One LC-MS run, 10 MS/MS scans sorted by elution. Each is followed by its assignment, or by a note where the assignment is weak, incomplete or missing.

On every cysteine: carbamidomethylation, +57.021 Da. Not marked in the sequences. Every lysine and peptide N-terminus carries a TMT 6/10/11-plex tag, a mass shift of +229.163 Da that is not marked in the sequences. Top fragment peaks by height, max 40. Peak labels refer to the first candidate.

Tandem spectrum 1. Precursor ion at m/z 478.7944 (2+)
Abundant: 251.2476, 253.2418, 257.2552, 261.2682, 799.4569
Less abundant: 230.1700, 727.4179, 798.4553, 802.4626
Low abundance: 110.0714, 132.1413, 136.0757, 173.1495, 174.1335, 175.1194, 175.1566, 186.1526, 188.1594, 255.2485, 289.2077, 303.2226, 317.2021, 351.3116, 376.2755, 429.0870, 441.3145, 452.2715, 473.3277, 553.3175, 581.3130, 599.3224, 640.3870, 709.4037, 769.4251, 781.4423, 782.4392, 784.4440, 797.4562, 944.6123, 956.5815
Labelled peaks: none made
Candidates, best first: none found
Neutral mass: 955.574 Da

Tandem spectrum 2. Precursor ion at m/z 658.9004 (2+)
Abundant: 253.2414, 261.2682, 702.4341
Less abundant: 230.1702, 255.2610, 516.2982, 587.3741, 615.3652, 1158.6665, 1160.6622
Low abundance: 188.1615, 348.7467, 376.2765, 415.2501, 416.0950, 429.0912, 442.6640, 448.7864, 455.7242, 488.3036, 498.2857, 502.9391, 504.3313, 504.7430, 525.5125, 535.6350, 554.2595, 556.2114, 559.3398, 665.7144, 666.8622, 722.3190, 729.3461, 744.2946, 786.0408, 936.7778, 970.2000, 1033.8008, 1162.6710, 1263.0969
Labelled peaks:
y1 +K 376.2765
y2 +Q 504.3313
y4 +PT 702.4341
b3 +GGA 415.2501
b4 +T 516.2982
b5 +V 615.3652
y3-H2O 587.3741
b4-H2O 498.2857
a4 488.3036
intact tag 230.1702
Candidates, best first:
1) GGATVPTQK, 80%
2) another sequence or form, 20%
Neutral mass: 1315.786 Da

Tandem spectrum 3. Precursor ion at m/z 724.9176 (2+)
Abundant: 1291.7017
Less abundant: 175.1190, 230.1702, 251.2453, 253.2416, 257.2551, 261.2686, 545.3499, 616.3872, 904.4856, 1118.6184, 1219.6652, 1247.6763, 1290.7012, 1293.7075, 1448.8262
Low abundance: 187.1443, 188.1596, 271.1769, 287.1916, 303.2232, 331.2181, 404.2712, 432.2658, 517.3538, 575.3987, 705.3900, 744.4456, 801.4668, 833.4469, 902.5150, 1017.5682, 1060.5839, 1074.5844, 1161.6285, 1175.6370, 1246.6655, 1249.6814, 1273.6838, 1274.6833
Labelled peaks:
y5 904.4856
y6 +L 1017.5682
y7 +T 1118.6184
b1 +T 331.2181
b2 +T 432.2658
b3 +L 545.3499
a1 303.2232
a2 404.2712
a3 517.3538
precursor 1448.8262
intact tag 230.1702
Candidates, best first:
1) TTLCRDPK, 55%
2) another sequence or form, 45%
Neutral mass: 1447.821 Da

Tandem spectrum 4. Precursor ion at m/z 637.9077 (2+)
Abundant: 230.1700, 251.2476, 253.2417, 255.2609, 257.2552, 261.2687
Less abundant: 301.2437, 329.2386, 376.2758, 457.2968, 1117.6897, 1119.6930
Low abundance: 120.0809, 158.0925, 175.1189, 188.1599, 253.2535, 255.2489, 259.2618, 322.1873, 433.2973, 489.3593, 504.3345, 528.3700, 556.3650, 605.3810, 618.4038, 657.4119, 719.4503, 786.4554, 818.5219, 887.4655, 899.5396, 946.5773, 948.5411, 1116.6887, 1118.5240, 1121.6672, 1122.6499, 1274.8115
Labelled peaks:
y1 +K 376.2758
y2 +L 489.3593
y3 +E 618.4038
y4 +T 719.4503
y5 +V 818.5219
y6 +Q 946.5773
b1 +V 329.2386
b2 +Q 457.2968
b3 +V 556.3650
b4 +T 657.4119
b5 +E 786.4554
b6 +L 899.5396
a1 301.2437
a3 528.3700
precursor 1274.8115
intact tag 230.1700
Candidates, best first:
1) VQVTELK, 90%
Formula: C52[13C]8H105N11[15N]2O16 | Calculated mass: 1273.8011 Da | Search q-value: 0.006 | Neutral mass: 1273.801 Da | Residues the ladder does not order: none

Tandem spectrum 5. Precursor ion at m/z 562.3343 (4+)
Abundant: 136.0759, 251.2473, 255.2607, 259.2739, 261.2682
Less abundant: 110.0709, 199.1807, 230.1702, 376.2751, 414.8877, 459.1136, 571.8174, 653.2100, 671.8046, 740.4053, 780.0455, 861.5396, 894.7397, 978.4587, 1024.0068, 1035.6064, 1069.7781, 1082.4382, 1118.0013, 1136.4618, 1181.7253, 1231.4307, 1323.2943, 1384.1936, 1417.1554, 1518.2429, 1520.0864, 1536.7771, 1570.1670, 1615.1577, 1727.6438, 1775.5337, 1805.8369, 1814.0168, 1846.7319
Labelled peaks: none made
Candidates, best first: none found
Neutral mass: 2245.308 Da

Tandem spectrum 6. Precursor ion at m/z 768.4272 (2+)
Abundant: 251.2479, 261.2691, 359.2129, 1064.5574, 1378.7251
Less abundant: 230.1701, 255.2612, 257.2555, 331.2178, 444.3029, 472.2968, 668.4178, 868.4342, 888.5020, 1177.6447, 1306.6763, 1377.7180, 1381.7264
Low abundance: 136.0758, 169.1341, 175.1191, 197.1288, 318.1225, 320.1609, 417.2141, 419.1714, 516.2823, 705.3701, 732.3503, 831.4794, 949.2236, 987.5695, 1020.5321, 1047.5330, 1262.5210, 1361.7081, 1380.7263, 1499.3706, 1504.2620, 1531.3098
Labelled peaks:
y1 +R 175.1191
y6 705.3701
y7 +Y 868.4342
y9 +PV 1064.5574
y10 +I 1177.6447
b1 +E 359.2129
b2 +I 472.2968
b4 +PV 668.4178
b5 +Y 831.4794
b6 +G 888.5020
b7 +V 987.5695
y2-NH3 318.1225
y3-NH3 419.1714
y9-NH3 1047.5330
a1 331.2178
a2 444.3029
int. PV-CO 169.1341
int. PV 197.1288
int. VYG 320.1609
int. PVYG 417.2141
int. PVYGV 516.2823
Y immonium 136.0758
intact tag 230.1701
Candidates, best first:
1) EIPVYGVLTCR, 99%
Formula: C66[13C]4H115N16[15N]O19S | Calculated mass: 1534.8380 Da | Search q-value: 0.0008 | Neutral mass: 1534.840 Da | Residues the ladder does not order: P3-V4, L8-C10

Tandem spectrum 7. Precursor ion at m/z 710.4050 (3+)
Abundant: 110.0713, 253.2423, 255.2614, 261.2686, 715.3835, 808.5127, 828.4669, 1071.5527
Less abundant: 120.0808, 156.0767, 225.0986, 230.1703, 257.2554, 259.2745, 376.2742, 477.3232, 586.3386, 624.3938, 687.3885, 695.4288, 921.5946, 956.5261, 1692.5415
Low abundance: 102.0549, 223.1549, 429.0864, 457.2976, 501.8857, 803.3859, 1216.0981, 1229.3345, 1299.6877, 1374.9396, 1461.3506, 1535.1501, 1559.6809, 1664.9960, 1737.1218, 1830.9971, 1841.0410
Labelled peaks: none made
Candidates, best first: unidentified
Neutral mass: 2128.193 Da

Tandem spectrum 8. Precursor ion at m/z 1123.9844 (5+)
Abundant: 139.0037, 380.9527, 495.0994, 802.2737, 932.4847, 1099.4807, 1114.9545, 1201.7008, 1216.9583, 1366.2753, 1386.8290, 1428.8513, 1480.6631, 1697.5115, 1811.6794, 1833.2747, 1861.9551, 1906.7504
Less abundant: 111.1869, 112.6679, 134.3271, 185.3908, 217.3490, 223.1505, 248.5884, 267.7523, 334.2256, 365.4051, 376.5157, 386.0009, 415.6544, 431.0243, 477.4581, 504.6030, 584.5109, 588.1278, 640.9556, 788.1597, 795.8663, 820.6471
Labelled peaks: none made
Candidates, best first: unknown
Neutral mass: 5614.886 Da

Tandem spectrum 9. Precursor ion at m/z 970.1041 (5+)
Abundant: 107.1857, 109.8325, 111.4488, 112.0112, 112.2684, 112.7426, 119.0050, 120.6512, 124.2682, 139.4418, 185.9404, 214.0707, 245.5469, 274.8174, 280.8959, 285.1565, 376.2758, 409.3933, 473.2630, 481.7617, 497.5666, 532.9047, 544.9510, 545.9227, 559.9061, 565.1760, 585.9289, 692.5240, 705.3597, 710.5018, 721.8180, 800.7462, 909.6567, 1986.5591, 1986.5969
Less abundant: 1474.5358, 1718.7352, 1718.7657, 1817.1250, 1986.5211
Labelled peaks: none made
Candidates, best first: no confident match
Neutral mass: 4845.484 Da

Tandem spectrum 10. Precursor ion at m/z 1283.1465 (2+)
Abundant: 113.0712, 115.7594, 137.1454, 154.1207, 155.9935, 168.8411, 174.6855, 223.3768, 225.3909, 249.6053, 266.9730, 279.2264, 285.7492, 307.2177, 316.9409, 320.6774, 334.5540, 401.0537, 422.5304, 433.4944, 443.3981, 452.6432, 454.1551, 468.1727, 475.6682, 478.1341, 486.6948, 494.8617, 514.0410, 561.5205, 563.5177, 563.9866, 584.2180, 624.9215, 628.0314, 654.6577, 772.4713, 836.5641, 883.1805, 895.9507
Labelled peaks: none made
Candidates, best first: not identified
Neutral mass: 2564.278 Da

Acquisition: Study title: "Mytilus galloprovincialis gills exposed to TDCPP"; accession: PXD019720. The sample under study is from Mytilus galloprovincialis. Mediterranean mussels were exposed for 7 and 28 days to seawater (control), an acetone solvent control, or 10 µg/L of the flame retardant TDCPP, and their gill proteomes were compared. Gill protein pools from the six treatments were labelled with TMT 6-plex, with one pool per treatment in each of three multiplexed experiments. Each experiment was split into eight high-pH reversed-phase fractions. The sample: run type: fraction series; material: gills; mixed conditions: control, solvent control (acetone) and TDCPP 10 µg/L at 7 and 28 days; extract: high pH reversed-phase peptide fraction; fraction: fraction 5. Digested with trypsin. Instrument | LTQ Orbitrap Elite.